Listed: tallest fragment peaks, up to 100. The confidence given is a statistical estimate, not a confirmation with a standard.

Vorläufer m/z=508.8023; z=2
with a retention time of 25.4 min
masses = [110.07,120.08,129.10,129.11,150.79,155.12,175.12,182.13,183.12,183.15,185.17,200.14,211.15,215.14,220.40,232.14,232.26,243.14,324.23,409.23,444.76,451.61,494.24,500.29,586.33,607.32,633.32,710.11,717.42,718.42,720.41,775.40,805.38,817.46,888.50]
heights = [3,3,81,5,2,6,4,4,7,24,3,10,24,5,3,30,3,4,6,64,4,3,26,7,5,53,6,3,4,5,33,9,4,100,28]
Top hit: KAPLIFDGR
Confidence: 99%
Mods: none
Formula: C47H77N13O12
Mass error: +8.4 ppm
Share of listed intensity explained: 75%
Cleavages seen: 7 of 8
Source protein: UDP-glucose 6-dehydrogenase (C3Y92_12650, A0A4P6I2H5)
Measured neutral mass: 1015.590 Da
Peptide ends: one end was not made by the enzyme
Residues the ladder does not order: F6-D7
Annotation: 817.46 -> y7; 409.23 -> y7++; 607.32 -> y5; 720.41 -> y6; 232.14 -> y2; 888.50 -> y8; 494.24 -> y4; 211.15 -> internal PL; 183.15 -> internal PL-CO; 200.14 -> b2; 183.12 -> b2-NH3; 500.29 -> p-NH3++; 324.23 -> internal PLI; 129.11 -> R immonium; 586.33 -> internal PLIFD; 182.13 -> b2-H2O; 444.76 -> y8++; 175.12 -> y1; 120.08 -> F immonium

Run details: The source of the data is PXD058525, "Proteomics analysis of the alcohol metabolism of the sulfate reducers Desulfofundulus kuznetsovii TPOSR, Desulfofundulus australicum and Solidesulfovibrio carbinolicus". Sample conditions: material: cells; genotype: wild type; treatment: electron donor: ethanol; dose: 20 mM; medium: sulfate basal medium with cobalt and vitamin B12; time: mid-exponential phase. Digestion protease: trypsin. Mass spectrometer Orbitrap Exploris 480, fragmentation HCD.